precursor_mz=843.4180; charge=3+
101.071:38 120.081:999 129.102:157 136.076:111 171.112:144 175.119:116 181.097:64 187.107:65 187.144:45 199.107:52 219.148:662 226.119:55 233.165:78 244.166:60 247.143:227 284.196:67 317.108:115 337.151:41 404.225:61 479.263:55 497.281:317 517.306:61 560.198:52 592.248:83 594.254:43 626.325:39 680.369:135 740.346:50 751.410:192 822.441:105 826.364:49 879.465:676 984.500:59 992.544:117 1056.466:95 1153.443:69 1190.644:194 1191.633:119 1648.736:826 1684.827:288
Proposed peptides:
* FVSNDFQENKEPTIGAAYLTQR: probable, 90%
PTMs: none | Chemical formula: C112H170N30O37 | Mass error: -0.8 ppm | Explained intensity: 61% | Bond coverage: 10 of 21 | Order taken from the database: F1-V2, S3-E11, P12-T13, T20-Q21
Matched peaks:
immonium Q: 101.071
immonium F: 120.081
immonium Y: 136.076
int IG: 171.112
y1: 175.119
int PT-H2O: 181.097
int VS: 187.107
int PT: 199.107
a2: 219.148
b2: 247.143
int SND: 317.108
y3: 404.225
y4: 517.306
y5: 680.369
y6: 751.410
y7: 822.441
y8: 879.465
y9: 992.544
y11: 1190.644

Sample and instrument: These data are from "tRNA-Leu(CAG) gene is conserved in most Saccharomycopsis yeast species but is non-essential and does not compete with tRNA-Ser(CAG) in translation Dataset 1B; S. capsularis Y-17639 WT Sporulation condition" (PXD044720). In terms of species, the sample is from Saccharomycopsis capsularis. The study asks whether the conserved tRNA-Leu(CAG) gene in Saccharomycopsis yeasts contributes to translation of CUG codons as leucine, particularly in sporulation genes. This dataset holds proteomic peak lists from wild-type S. capsularis grown under sporulation conditions, used to detect the amino acid at CUG codon sites. Experimental condition: strain: Y-17639; genotype: wild type; material: cells; medium: YM agar; time: 24 days; condition: sporulation. Enzyme used for proteolysis: trypsin. Acquisition instrument: Q Exactive. Fragment m/z values are singly charged equivalents where a charge could be assigned, and as recorded otherwise.